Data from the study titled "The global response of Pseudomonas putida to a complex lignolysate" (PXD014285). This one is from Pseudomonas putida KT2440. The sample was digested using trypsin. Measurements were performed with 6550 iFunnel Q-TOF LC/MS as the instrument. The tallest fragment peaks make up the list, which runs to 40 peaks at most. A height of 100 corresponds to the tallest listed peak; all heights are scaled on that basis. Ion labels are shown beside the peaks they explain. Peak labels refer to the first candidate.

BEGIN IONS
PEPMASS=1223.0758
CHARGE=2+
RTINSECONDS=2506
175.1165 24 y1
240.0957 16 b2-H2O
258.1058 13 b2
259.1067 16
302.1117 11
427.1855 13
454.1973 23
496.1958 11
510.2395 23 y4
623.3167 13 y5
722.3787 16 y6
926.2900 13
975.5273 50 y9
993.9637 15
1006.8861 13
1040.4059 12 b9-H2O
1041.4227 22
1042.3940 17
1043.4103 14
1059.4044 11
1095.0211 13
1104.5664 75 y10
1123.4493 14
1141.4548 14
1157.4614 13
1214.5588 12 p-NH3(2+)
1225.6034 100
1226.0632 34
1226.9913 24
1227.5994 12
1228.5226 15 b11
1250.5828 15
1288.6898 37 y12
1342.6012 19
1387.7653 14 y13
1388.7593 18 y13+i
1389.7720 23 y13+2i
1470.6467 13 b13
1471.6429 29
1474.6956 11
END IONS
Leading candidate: EQWDDGNNVVAIEPGVVIGYDR
Chance of being right: 45%
Competing matches: EQWDDGNNVVALEPGVVIGYDR, 45%